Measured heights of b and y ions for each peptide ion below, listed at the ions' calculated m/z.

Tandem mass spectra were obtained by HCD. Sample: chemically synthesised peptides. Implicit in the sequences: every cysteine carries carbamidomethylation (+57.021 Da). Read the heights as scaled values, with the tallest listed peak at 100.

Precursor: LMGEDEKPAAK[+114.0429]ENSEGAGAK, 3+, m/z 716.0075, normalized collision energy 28
147.113 1 y1
245.132 10 b2
275.171 1 y3
302.153 2 b3
403.230 2 y5
532.273 1 y6
552.768 3 y10++
588.286 2 y11++
619.305 3 y7
672.331 8 y13++
707.338 4 b12++
733.348 6 y8
736.379 5 y14++
800.900 9 y15++
803.360 1 b7
858.413 11 y16++
862.390 6 y9
922.935 6 y17++
951.445 100 y18++
971.450 1 b9
1016.966 19 y19++
1042.487 1 b10
1104.528 2 y10
1175.565 1 y11
1343.655 10 y13

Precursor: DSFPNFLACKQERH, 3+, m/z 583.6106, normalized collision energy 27
156.077 4 y1
203.066 5 b2
464.725 1 y7++
521.267 1 y8++
569.279 1 y4
594.801 4 y9++
651.822 7 y10++
700.349 100 y11++
773.883 13 y12++
928.442 2 y7

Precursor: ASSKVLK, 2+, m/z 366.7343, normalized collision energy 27
147.113 56 y1
159.076 40 b2
260.197 26 y2
287.700 20 y5++
331.216 100 y6++
359.265 24 y3
374.203 7 b4
473.272 27 b5
487.360 18 y4
574.392 95 y5
586.356 19 b6
661.424 79 y6

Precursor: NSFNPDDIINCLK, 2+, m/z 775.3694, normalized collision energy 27
147.113 3 y1
202.082 24 b2
260.197 2 y2
349.151 35 b3
420.228 5 y3
463.194 20 b4
534.270 17 y4
544.276 26 y9++
601.298 8 y10++
647.354 14 y5
674.832 2 y11++
760.439 8 y6
875.466 6 y7
903.384 1 b8
990.492 6 y8
1087.545 100 y9
1201.588 27 y10
1348.657 6 y11

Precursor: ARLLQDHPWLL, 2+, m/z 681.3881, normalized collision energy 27
228.146 1 b2
245.186 2 y2
417.733 18 b7++
431.265 2 y3
454.314 2 b4
466.259 12 b8++
528.318 33 y4
559.299 79 b9++
582.372 3 b5
615.841 100 b10++
665.377 3 y5
697.399 22 b6
780.404 1 y6
834.458 79 b7
908.462 1 y7
931.511 1 b8
1117.590 3 b9
1134.631 2 y9

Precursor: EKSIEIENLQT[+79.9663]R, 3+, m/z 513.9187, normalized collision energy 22
175.119 9 y1
299.141 22 y4++
350.697 5 b6++
356.163 24 y5++
415.219 20 b7++
420.684 13 y6++
458.261 4 b4
472.240 14 b8++
477.226 9 y7++
484.192 74 y3
528.782 12 b9++
587.304 53 b5
597.276 47 y4
700.388 35 b6
711.319 100 y5
829.430 26 b7
840.361 25 y6
943.473 35 b8
953.445 6 y7

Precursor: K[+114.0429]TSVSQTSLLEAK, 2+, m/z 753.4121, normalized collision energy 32
147.113 17 y1
218.150 41 y2
344.193 28 b2
347.193 23 y3
431.225 15 b3
460.277 30 y4
530.293 19 b4
573.361 11 y5
617.325 7 b5
660.393 19 y6
745.384 5 b6
761.440 25 y7
846.432 3 b7
889.499 17 y8
933.464 4 b8
976.531 86 y9
1046.548 11 b9
1075.599 29 y10
1159.632 4 b10
1162.631 100 y11
1263.679 45 y12
1288.674 4 b11

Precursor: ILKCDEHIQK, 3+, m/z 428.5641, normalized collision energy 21
147.113 5 y1
227.175 12 b2
263.161 4 y4++
275.171 3 y2
327.682 22 y5++
380.189 1 b6++
388.255 5 y3
448.718 6 b7++
465.211 12 y7++
505.260 3 b8++
525.314 3 y4
529.258 100 y8++
569.290 8 b9++
585.800 60 y9++
630.328 14 b5
654.357 2 y5
759.371 2 b6
769.384 2 y6
896.429 2 b7
929.415 6 y7

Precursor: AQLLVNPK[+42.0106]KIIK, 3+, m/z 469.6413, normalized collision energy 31
147.113 23 y1
200.103 76 b2
260.197 13 y2
313.187 14 b3
373.281 6 y3
384.771 44 y6++
426.271 2 b4
441.792 39 y7++
491.326 29 y8++
501.376 12 y4
547.868 30 y9++
604.410 47 y10++
671.481 7 y5
768.534 100 y6
882.577 61 y7
981.646 34 y8
1094.730 3 y9

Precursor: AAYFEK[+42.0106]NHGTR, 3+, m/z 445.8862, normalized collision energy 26
143.081 15 b2
175.119 3 y1
276.167 2 y2
292.649 1 y5++
306.145 3 b3
333.188 11 y3
377.701 12 y6++
442.223 36 y7++
470.247 8 y4
515.757 100 y8++
584.290 12 y5
597.289 74 y9++
632.807 15 y10++
754.395 11 y6
866.404 1 b7
883.438 14 y7
1030.506 4 y8

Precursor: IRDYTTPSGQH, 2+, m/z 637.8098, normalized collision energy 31
156.077 100 y1
270.192 5 b2
284.135 3 y2
341.157 8 y3
385.219 4 b3
428.189 3 y4
525.242 30 y5
548.283 3 b4
626.289 5 y6
649.330 7 b5
727.337 3 y7
750.378 34 b6
934.463 9 b8
991.484 17 b9
1119.543 60 b10